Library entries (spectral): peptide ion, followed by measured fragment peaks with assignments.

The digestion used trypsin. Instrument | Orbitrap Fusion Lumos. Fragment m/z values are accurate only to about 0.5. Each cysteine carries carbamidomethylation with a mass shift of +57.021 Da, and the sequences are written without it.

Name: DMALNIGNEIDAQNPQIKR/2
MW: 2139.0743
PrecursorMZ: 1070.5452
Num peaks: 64
157.10 5 y1-H2O
171.14 4
175.15 21 y1
185.10 9
200.17 9
203.04 2
219.07 21 a2
226.12 6
228.11 17
229.08 3
244.09 2
247.08 59 b2
285.21 6 y2-H2O
286.13 6
299.17 19
300.14 5
301.17 6
303.17 14 y2
318.11 100 b3
339.17 6
373.18 5
386.22 9
387.12 6
412.22 5
414.17 8 b4-NH3
416.25 6 y3
431.24 20 b4
432.12 7 b4 isotope
467.33 4
500.15 9
510.16 4
512.11 4
527.33 5
528.23 17 b5-NH3
544.25 6 y4
545.25 15 b5
581.33 3
596.29 4
613.45 7
623.27 4
624.35 12 y5-NH3
641.31 58 y5 or b6-NH3
642.19 4
652.23 3
658.29 14 b6
695.35 2
713.30 2 y12 2+
737.40 3 y6-H2O
738.37 6 y6-NH3
741.91 5 y13 2+
755.43 27 y6
846.93 3
855.38 4 y15 2+
883.49 12 y7
912.07 2 y16 2+
937.41 4 y8-NH3
941.45 3 b9-NH3
954.47 32 y8
1182.67 4 y10
1311.57 3 y11
1425.75 3 y12
1482.74 10 y13
1595.83 8 y14
1709.91 5 y15
Estimated confidence: secure